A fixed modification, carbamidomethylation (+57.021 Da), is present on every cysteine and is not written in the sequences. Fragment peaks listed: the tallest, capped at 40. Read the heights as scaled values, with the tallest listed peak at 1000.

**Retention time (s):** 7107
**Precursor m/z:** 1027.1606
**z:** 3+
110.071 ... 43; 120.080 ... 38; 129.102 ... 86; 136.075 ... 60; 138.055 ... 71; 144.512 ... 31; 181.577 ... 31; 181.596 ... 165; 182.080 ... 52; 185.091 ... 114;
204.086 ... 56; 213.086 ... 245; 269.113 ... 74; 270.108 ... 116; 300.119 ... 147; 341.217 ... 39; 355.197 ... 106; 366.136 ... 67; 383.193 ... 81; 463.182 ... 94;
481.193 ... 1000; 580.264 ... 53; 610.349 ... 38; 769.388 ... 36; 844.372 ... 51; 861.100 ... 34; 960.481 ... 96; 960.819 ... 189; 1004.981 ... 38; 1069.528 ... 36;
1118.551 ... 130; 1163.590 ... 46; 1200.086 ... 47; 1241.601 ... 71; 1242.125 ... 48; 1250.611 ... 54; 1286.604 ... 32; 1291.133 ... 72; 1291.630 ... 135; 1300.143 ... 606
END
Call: KVPDGLPSALEQLYMEHNNVYTVPDSY (confidence 0.90)
Calculated mass: 3078.4645 Da
Precursor error: -1.5 ppm
Share of listed intensity explained: 75%
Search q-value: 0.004
Source protein: Fibromodulin (FMOD, Q06828)
Protein positions: 237-263
Species: Homo sapiens
Precursor neutral mass: 3078.460 Da
Residues whose order the peaks leave open: K1-L6, P7-V20, P24-D25
Fragment assignments: 481.193 [y4], 1300.143 [b23++], 213.086 [internal PD], 300.119 [internal PDS], 1291.630 [b23-NH3++], 1118.551 [b20++], 270.108 [internal PDG], 185.091 [internal PS], 355.197 [internal GLPS], 463.182 [y4-H2O], 383.193 [internal PDGL], 269.113 [y2], 1291.133 [b23-H2O++], 1241.601 [b22-H2O++], 136.075 [immonium Y], 1250.611 [b22++], 580.264 [y5], 182.080 [y1], 844.372 [y7], 1200.086 [b21++], 110.071 [immonium H], 610.349 [b6]

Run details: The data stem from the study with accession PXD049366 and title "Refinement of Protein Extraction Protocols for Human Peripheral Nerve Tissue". Sample organism: Homo sapiens. Recorded for this sample: material: sural nerve tissue, fresh frozen; extract: RIPA buffer then 8 M urea, Bullet Blender; dose: 4700 µg tissue. Protease for the digest: trypsin. The instrument in this experiment was Orbitrap Eclipse; ions were fragmented by HCD.